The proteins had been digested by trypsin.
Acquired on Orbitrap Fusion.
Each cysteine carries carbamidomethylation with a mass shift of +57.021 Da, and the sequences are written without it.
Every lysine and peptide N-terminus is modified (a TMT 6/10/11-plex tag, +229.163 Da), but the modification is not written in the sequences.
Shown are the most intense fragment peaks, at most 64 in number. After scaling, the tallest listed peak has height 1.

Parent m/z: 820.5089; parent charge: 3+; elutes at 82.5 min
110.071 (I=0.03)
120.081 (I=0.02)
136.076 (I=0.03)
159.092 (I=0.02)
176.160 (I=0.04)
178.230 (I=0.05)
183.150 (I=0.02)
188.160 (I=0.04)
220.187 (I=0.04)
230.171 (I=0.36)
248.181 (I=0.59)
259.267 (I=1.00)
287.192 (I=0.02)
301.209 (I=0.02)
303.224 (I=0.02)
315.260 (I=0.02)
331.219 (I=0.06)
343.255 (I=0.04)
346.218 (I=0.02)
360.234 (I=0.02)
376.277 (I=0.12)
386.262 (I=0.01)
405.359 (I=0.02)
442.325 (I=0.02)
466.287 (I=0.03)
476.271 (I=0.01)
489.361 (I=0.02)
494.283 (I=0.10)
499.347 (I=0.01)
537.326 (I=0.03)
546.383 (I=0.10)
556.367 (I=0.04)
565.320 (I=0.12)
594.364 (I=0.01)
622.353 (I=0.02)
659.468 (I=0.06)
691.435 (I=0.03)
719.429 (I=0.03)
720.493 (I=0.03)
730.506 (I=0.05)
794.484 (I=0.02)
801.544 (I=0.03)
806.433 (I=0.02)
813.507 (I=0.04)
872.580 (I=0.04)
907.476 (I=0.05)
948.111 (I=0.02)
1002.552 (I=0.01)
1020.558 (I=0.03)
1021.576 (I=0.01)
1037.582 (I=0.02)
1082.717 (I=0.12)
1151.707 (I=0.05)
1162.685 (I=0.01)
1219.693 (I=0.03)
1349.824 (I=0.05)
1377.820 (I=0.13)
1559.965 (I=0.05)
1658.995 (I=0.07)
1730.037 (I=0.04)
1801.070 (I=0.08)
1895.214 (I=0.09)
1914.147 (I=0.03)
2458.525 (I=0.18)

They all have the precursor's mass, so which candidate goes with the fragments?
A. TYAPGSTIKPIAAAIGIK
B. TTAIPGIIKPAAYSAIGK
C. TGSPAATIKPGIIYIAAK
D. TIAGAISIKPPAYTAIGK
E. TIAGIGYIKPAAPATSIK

A = TYAPGSTIKPIAAAIGIK. Ion types: b and y; matched: 23 for A, 4 for B, 3 for C, 4 for D and 3 for E.

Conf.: 0.99
Peak assignments:
136.08 immonium Y
230.17 whole tag
303.22 a1
331.22 b1
376.28 y1
466.29 a2
476.27 b2-H2O
489.36 y2
494.28 b2
537.33 a3
546.38 y3
565.32 b3
659.47 y4
720.49 y10^2+
730.51 y5
794.48 b11^2+
801.54 y6
806.43 b6
813.51 internal-PGSTIK
872.58 y7
907.48 b7
948.11 y15^2+
1002.55 b8-H2O
1020.56 b8
1082.72 y9
1349.82 a9
1377.82 b9
1659.00 b12
1730.04 b13
1801.07 b14
1895.21 y15
1914.15 b15